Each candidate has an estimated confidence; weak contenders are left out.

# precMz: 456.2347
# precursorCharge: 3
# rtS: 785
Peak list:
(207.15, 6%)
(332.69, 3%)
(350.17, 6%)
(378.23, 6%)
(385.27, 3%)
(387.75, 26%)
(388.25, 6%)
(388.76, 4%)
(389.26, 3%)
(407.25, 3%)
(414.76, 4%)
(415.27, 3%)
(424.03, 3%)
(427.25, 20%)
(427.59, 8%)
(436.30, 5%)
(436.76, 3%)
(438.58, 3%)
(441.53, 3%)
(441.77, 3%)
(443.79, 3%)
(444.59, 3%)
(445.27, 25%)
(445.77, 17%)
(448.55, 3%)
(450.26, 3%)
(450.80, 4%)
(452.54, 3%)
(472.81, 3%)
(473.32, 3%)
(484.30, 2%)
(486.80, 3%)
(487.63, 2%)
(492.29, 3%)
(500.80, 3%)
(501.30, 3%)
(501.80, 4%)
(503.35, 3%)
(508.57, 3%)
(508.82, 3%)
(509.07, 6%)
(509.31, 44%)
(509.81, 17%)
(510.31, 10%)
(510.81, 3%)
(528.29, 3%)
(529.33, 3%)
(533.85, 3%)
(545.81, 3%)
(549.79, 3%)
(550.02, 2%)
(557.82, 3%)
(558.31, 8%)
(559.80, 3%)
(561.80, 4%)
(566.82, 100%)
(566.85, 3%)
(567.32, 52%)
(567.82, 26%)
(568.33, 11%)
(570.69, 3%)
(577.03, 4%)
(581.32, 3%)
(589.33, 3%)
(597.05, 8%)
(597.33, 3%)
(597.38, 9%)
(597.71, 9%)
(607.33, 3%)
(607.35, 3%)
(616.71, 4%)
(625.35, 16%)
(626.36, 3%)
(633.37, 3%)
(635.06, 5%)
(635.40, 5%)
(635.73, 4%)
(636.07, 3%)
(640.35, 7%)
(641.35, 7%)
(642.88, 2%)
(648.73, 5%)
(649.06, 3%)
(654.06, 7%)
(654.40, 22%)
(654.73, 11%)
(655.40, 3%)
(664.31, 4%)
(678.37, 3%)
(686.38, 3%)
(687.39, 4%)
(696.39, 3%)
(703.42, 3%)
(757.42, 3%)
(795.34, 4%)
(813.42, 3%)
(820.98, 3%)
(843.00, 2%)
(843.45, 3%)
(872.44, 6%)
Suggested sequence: SFDKDAMVARAR
Probability correct: 99%
Calculated mass: 1365.6823 Da | Bonds covered: 9 of 11 | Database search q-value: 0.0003 | Protein's organism: Homo sapiens | Neutral mass: 1365.682 Da | Specificity: one end was not made by the enzyme
Matched peaks:
350.17 b3
387.75 y7++
427.25 y11+++
445.27 y8++
473.32 y4
509.31 y9++
566.82 y10++
597.05 b11++
664.31 b6
703.42 y6
795.34 b7

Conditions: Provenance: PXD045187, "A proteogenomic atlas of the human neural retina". The origin of the sample is Homo sapiens. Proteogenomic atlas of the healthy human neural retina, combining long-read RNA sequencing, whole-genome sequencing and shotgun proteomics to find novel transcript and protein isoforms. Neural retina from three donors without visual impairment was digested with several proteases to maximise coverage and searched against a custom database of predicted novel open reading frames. Sample details: material: neural retina; clinical group: healthy (no visual impairment). Enzyme: chymotrypsin. What were the spectra measured on? timsTOF Pro 2. Fragments were measured at unit resolution, so match them within 0.5 m/z.